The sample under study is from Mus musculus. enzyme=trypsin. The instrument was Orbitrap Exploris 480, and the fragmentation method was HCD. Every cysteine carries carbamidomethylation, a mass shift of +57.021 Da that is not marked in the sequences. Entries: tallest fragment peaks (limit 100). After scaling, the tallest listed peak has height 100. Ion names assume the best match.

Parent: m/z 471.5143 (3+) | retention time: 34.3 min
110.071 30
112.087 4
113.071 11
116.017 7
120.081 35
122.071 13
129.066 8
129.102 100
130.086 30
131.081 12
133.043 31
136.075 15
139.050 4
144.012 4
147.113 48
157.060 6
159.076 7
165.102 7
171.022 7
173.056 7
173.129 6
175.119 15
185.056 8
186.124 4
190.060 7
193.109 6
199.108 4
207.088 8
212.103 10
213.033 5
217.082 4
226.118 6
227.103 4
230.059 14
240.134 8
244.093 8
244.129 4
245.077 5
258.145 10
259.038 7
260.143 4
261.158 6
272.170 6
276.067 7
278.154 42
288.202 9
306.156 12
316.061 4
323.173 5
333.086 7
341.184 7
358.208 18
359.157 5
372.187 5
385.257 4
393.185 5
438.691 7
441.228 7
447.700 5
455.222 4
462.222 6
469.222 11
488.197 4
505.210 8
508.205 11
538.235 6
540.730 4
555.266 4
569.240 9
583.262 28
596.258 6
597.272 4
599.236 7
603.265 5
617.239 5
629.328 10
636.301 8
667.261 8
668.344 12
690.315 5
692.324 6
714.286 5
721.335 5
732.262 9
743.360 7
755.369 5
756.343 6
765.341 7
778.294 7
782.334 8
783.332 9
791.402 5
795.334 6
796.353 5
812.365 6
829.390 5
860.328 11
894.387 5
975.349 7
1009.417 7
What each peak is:
ion	m/z
y1	147.113
y2	278.154
y3	393.185
y4	508.205
y5	636.301
y6	765.341
y7	894.387
y7^2	447.700
y8	1009.417
y8^2	505.210
y9^2	540.730
y10^2	569.240
b2	276.067
b3	333.086
y1-H2O	129.102
y1-NH3	130.086
y2-H2O	260.143
y7-H2O^2	438.691
a1	133.043
int(DGA)	244.093
int(KDD)	359.157
int(EKDD)	488.197
Likeliest peptide: CDGADEEKDDMK - confident
PTMs: only the fixed ones
Molecular formula: C53H85N15O26S2
Mass error: -1.5 ppm
Intensity explained: 37%
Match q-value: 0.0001
Source protein: Protein LLP homolog (Llph, Q9D945)
Taxon: Mus musculus
Measured neutral mass: 1411.521 Da
Residues the ladder does not order: C1-D2